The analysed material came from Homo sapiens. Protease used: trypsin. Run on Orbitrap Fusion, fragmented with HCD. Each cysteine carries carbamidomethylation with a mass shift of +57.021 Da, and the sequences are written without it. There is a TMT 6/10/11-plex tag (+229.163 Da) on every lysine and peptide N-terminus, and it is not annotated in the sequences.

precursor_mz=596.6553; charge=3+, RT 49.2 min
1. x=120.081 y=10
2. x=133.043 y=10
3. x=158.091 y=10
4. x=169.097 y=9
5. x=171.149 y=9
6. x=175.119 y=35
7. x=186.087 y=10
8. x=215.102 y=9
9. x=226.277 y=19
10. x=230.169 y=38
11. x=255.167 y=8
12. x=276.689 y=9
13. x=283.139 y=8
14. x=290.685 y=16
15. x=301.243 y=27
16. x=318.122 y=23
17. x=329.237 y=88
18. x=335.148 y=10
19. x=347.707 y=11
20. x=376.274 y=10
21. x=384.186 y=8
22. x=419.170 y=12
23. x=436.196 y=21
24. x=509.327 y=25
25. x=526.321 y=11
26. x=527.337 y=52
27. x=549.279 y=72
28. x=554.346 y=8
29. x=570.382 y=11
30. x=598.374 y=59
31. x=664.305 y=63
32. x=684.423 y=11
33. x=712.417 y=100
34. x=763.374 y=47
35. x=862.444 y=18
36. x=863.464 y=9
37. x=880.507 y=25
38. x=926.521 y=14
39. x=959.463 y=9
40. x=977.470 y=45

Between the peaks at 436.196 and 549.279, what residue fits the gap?
The residue matching the gap of 113.083 is leucine or isoleucine (L/I), residue mass 113.084.

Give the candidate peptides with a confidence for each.
VPTANVS[Formyl]VVDLTCR (fairly high)

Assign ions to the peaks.
imm. C(cam)	133.043
y1-NH3	158.091
y1	175.119
internal AN	186.087
internal VS[Formyl]	215.102
tag ion	230.169
a1	301.243
y2-NH3	318.122
b1	329.237
y2	335.148
internal PTAN	384.186
y3-NH3	419.170
y3	436.196
b3-H2O	509.327
b3	527.337
y4	549.279
a4	570.382
b4	598.374
y5	664.305
a5	684.423
b5	712.417
y6	763.374
y7	862.444
y8-H2O	959.463
y8	977.470

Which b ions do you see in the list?
b1, b3, b4 and b5.

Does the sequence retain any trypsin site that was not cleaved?
No.

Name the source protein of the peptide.
Glyceraldehyde-3-phosphate dehydrogenase (GAPDH, P04406), residues 235 to 248.

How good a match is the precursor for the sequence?
The calculated m/z comes out at 596.6556, for an error of -0.5 ppm.